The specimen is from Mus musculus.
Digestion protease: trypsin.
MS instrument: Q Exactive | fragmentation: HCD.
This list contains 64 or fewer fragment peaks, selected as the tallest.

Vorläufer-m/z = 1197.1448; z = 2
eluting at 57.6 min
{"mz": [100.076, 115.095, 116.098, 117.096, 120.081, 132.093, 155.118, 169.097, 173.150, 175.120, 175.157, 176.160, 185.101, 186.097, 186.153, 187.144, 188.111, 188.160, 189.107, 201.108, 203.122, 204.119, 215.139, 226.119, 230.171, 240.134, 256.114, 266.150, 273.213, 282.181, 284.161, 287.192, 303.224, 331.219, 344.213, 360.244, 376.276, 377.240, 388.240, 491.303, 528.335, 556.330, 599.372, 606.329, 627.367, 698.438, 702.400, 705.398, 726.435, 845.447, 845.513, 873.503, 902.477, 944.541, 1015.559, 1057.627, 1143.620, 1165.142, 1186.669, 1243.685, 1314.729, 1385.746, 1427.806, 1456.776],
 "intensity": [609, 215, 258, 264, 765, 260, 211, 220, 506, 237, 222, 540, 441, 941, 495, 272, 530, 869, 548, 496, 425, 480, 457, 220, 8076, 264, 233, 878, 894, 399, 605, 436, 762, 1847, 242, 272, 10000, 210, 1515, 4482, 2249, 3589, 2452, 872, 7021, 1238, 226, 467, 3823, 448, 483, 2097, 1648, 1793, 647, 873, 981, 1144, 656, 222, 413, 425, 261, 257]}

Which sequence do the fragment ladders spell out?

Precursor record: m/z 1197.1448 | charge 2+ | neutral mass 2392.275 Da.

y ions read from the C-terminal end; the starting point is water plus a proton (19.018):
y1 376.276: +357.258 = K(+229.16)
y2 491.303: +115.027 = D
y3 606.329: +115.026 = D
y4 705.398: +99.069 = V
MH+ - last y ion: 1687.88 = residues not identified by this step

b ladder, starting at 1.007 for a proton, read from the N-terminus:
b1 331.219: +330.212 = T with the terminal +229.16
b2 388.240: +57.021 = G
b4 556.330: +168.090 = a gap that fits A + P (order open)
b5 627.367: +71.037 = A
b6 726.435: +99.068 = V
b7 873.503: +147.068 = F
b8 944.541: +71.038 = A
b9 1057.627: +113.086 = L/I
b10 1186.669: +129.042 = E
b11 1243.685: +57.016 = G
b12 1314.729: +71.044 = A
b13 1427.806: +113.077 = L/I

Given the precursor mass, the b ion at 1427.806 and the y ion at 705.398 break bonds that are 261.09 apart: a gap that fits C(+57.02) + T, or M(+15.99) + N (order open)

Reading, N- to C-terminus: [+229.1629]-TG[168.090 Da]AVFALEGAL[261.09 Da]VDDK[+229.1629] (unresolved stretches are given as masses). Leu and Ile weigh the same, so both are written L.

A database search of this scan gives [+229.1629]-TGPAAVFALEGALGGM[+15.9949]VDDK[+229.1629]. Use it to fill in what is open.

- PA: calculated 168.090, observed 168.090
- GGM[+15.9949]: calculated 261.078, observed 261.09
The peptide's calculated mass is 2392.271 Da.

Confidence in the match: 99%
Labelled peaks: 376.276 -> y1; 230.171 -> tag ion; 627.367 -> b5; 491.303 -> y2; 726.435 -> b6; 556.330 -> b4; 599.372 -> a5; 528.335 -> a4; 873.503 -> b7; 331.219 -> b1; 944.541 -> b8; 902.477 -> y7-64; 388.240 -> b2; 698.438 -> a6; 1165.142 -> p-64^2; 1143.620 -> y10-64; 1057.627 -> b9; 606.329 -> y3; 120.081 -> F immonium; 303.224 -> a1; 1186.669 -> b10; 1015.559 -> y8-64; 845.513 -> a7; 705.398 -> y4; 1385.746 -> y12-64; 1314.729 -> b12; 360.244 -> a2; 240.134 -> PAA internal; 1427.806 -> b13; 1243.685 -> b11; 169.097 -> PA internal; 226.119 -> GPA internal